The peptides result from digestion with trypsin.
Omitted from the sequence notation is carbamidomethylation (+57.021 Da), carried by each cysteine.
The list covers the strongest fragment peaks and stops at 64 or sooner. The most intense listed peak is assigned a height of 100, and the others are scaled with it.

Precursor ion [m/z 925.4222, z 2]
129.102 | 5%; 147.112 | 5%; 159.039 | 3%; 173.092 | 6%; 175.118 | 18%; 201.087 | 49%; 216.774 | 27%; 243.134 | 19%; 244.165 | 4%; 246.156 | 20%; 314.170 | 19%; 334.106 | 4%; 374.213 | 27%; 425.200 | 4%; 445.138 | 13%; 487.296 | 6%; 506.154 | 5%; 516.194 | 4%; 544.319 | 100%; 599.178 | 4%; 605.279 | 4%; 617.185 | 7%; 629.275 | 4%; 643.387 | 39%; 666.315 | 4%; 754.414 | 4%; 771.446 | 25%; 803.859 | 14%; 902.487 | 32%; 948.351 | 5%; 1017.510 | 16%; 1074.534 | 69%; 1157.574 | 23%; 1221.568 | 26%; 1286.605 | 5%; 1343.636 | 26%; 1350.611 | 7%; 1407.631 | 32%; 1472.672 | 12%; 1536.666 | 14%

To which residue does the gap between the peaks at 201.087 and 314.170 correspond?
Peak-to-peak difference 113.083; matches leucine or isoleucine (L/I), residue mass 113.084.

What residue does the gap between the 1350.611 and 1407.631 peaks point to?
The distance between the peaks is 57.020, which fits the residue mass of glycine (G), 57.021.

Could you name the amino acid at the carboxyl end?
Arginine (R).

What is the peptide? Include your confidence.
AEIEGEM[+15.9949]GDMQVGLQAR - 99%

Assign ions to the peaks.
173.092,a2
175.118,y1
201.087,b2
243.134,internal EI
246.156,y2
314.170,b3
334.106,internal GEM[+15.9949]
374.213,y3
425.200,b4-H2O
487.296,y4
544.319,y5
629.275,b6
643.387,y6
754.414,y7-NH3
771.446,y7
902.487,y8
948.351,b9
1017.510,y9
1074.534,y10
1157.574,y11-CH4SO
1221.568,y11
1286.605,y12-CH4SO
1343.636,y13-CH4SO
1350.611,y12
1407.631,y13
1472.672,y14-CH4SO
1536.666,y14

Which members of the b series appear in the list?
b2, b3, b6 and b9.

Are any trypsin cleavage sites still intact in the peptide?
Missed cleavages: none.

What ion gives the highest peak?
m/z 544.319 is assigned as y5, that is, the last 5 residues (GLQAR), charge 1+.